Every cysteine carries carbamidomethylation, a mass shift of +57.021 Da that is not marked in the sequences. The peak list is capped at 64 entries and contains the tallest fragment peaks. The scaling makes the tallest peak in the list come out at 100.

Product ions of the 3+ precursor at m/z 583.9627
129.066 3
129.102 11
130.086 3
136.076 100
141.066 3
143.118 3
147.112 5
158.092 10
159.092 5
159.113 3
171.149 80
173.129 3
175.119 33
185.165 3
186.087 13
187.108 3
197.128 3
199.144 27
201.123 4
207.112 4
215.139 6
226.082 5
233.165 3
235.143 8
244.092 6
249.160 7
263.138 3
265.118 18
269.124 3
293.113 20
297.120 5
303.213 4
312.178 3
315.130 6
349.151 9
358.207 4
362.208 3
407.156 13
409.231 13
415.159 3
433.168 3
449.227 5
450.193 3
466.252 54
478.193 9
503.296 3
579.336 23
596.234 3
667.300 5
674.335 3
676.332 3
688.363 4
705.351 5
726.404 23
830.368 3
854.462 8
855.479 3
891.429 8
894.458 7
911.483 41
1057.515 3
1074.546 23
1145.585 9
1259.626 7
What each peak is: y1 175.119 | y2 312.178 | y3 409.231 | y4 466.252 | y5 579.336 | y6 726.404 | y7 854.462 | y8 911.483 | y9 1074.546 | y10 1145.585 | y11 1259.626 | b2 199.144 | b3 362.208 | b6 676.332 | y1-17 158.092 | y4-17 449.227 | y8-17 894.458 | y9-17 1057.515 | a2 171.149 | int. NA 186.087 | int. EN-18 226.082 | int. VY-28 235.143 | int. EN 244.092 | int. VY 263.138 | int. YE-28 265.118 | int. YE 293.113 | int. ENA-18 297.120 | int. ENA 315.130 | int. NAY 349.151 | int. YEN 407.156 | int. YENA 478.193 | Imm-Y 136.076
Best candidate: VVYENAYGQFIGPHR
Est. probability: 0.99
Competing matches: nothing close
Formula: C81H116N22O22
Theoretical neutral mass: 1748.8635 Da
Error: +1.6 ppm
Cleavages seen: 13 of 14
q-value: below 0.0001
Protein's organism: Homo sapiens

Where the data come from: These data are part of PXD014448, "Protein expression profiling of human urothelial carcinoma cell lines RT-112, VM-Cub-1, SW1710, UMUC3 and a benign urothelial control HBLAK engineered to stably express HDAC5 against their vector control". The sample analysed here came from Homo sapiens. Recorded for this sample: strain: SW1710; material: cultured cells; genotype: empty vector control; health: urothelial carcinoma; medium: DMEM GlutaMAX with 10% fetal calf serum. The digest was prepared with trypsin. Tandem mass spectra were obtained on Q Exactive by means of HCD fragmentation.